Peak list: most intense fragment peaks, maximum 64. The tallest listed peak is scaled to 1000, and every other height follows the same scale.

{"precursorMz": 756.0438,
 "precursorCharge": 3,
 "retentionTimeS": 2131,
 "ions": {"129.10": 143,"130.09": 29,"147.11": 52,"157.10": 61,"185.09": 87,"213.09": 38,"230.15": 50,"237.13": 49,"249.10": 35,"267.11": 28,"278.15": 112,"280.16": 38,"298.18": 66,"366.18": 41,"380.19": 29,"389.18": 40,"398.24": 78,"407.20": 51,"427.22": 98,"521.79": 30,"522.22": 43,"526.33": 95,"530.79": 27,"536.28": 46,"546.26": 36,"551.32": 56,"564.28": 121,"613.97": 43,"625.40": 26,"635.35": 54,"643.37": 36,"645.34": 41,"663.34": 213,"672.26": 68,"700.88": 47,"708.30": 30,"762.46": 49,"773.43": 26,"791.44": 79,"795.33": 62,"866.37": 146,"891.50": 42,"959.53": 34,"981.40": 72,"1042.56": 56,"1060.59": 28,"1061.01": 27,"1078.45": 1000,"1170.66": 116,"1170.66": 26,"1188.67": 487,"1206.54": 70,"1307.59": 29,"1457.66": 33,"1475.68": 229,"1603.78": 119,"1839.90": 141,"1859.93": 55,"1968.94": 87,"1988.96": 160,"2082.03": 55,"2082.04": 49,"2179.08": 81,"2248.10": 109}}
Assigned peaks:
m/z 129.10: y1-H2O
m/z 130.09: y1-NH3
m/z 147.11: y1
m/z 157.10: a2
m/z 185.09: b2
m/z 213.09: PD internal
m/z 230.15: TK internal
m/z 237.13: HV internal
m/z 249.10: EH-H2O internal
m/z 267.11: EH internal
m/z 278.15: y2
m/z 280.16: b3-H2O
m/z 298.18: b3
m/z 366.18: EHV internal
m/z 380.19: LEH internal
m/z 389.18: y3-H2O
m/z 398.24: KPAT internal
m/z 407.20: y3
m/z 427.22: b4
m/z 521.79: b10-H2O++
m/z 522.22: y4
m/z 530.79: b10++
m/z 536.28: a5
m/z 546.26: b5-H2O
m/z 564.28: b5
m/z 635.35: a6
m/z 643.37: b12++
m/z 645.34: b6-H2O
m/z 663.34: b6
m/z 672.26: PDASWD internal
m/z 700.88: b13++
m/z 708.30: y5
m/z 773.43: b7-H2O
m/z 791.44: b7
m/z 795.33: y6
m/z 866.37: y7
m/z 959.53: b9
m/z 981.40: y8
m/z 1042.56: b10-H2O
m/z 1078.45: y9
m/z 1170.66: b11-H2O
m/z 1188.67: b11
m/z 1206.54: y10
m/z 1307.59: y11
m/z 1457.66: y13-H2O
m/z 1475.68: y13
m/z 1603.78: y14
m/z 1839.90: y16
m/z 1859.93: b17
m/z 1968.94: y17
m/z 1988.96: b18
m/z 2082.04: y18
m/z 2179.08: y19
Likeliest peptide: SPLEHVKPATKPDASWDEMK (0.99)
Modified residues: none
Formula: C100H156N26O32S
Calculated monoisotopic mass: 2265.1100 Da
Precursor mass error: -0.2 ppm
Matched intensity: 88%
Backbone bonds with an ion: 18 of 19

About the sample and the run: The origin of the sample is Staphylococcus aureus. The sample: extract: insoluble protein fraction, trypsin digest. The proteins were cleaved with trypsin. Data were collected on Q Exactive.